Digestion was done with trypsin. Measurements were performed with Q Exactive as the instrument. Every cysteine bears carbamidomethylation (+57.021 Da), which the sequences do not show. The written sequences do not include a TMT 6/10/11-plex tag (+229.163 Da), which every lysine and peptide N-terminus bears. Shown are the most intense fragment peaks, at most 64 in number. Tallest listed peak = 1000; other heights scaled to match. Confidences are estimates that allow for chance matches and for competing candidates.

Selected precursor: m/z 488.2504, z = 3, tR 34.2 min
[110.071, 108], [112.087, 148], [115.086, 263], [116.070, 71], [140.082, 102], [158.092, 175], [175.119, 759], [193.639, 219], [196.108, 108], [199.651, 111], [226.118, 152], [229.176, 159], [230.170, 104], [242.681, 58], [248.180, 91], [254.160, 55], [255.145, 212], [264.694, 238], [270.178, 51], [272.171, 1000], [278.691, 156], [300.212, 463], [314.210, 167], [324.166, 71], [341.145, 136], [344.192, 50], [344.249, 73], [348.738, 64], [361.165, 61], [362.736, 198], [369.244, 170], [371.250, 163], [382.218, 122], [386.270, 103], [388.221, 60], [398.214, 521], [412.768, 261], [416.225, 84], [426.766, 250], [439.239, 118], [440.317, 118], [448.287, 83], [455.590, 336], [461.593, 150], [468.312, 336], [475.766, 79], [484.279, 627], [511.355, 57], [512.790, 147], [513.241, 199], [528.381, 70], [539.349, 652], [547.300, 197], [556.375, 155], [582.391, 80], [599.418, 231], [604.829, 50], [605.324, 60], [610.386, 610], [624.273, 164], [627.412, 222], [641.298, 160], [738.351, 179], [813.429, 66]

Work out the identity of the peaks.
* 175.119 = y1 +R
* 272.171 = y2 +P
* 386.270 = b1 +R
* 193.639 = b1^2
* 556.375 = b3 +VA
* 278.691 = b3^2
* 627.412 = b4 +A
* 314.210 = b4^2
* 362.736 = b5^2 +P
* 426.766 = b6^2 +Q
* 484.279 = b7^2 +D
* 512.790 = b8^2 +G
* 158.092 = y1-17
* 254.160 = y2-18
* 255.145 = y2-17
* 398.214 = y4-98
* 513.241 = y5-98
* 641.298 = y6-98
* 738.351 = y7-98
* 468.312 = b2-17
* 539.349 = b3-17
* 270.178 = b3-17^2
* 610.386 = b4-17
* 475.766 = b7-17^2
* 547.300 = b9-98^2
* 528.381 = a3
* 599.418 = a4
* 455.590 = precursor-98^3
* 226.118 = internal PQ
* 341.145 = internal PQD
* 112.087 = imm. R-17
* 230.170 = intact tag

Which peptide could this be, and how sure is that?
RVAAPQDGS(ph)PR
Confidence: 0.99

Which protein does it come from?
Steroid receptor RNA activator 1 (SRA1, Q9HD15), residues 40 to 50.